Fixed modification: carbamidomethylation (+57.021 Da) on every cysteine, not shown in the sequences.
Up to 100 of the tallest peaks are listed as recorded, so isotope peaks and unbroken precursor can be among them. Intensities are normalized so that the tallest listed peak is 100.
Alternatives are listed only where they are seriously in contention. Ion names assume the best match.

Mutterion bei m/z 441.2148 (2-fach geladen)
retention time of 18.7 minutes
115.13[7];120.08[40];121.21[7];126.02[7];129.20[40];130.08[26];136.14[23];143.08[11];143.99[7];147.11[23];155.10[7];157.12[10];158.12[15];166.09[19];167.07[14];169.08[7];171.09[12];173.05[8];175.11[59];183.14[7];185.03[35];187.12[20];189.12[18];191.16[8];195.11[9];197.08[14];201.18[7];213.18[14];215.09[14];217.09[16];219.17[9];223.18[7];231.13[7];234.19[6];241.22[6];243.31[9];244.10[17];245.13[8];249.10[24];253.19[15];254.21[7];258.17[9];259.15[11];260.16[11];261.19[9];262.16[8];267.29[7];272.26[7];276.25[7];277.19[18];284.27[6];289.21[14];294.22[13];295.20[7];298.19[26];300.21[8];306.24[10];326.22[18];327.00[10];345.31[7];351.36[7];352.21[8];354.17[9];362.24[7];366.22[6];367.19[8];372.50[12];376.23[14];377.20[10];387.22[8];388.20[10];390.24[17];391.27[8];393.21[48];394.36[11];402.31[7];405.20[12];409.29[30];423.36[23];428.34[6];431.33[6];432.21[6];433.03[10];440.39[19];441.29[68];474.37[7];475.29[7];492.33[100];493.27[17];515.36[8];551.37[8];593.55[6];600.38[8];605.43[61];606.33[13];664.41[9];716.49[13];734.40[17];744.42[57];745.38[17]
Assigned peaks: 175.11: y1; 306.24: y2; 393.21: y3; 492.33: y4; 605.43: y5; 734.40: y6; 277.19: b2; 390.24: b3; 157.12: y1-H2O; 158.12: y1-NH3; 289.21: y2-NH3; 376.23: y3-NH3; 474.37: y4-H2O; 259.15: b2-H2O; 120.08: a1; 249.10: a2; 362.24: a3; 394.36: y3 iso1; 493.27: y4 iso1; 606.33: y5 iso1
Call: M[Oxidation]EIVSMR
Estimated probability: 0.99
Modified residues: oxidation on M1 | Elemental formula: C35H64N10O12S2 | Monoisotopic mass: 880.4147 Da | Precursor neutral mass: 880.415 Da

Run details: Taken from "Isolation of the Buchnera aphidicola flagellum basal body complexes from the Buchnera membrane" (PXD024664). Origin (species): Buchnera aphidicola str. APS (Acyrthosiphon pisum). The sample: strain: APS (symbiont of Acyrthosiphon pisum); material: Buchnera cells isolated from pea aphids; host: Acyrthosiphon pisum line LSR1, 4th instar. The digesting enzyme was trypsin. Which instrument? Orbitrap Fusion. Low-resolution MS/MS; allow 0.5 m/z on fragment masses.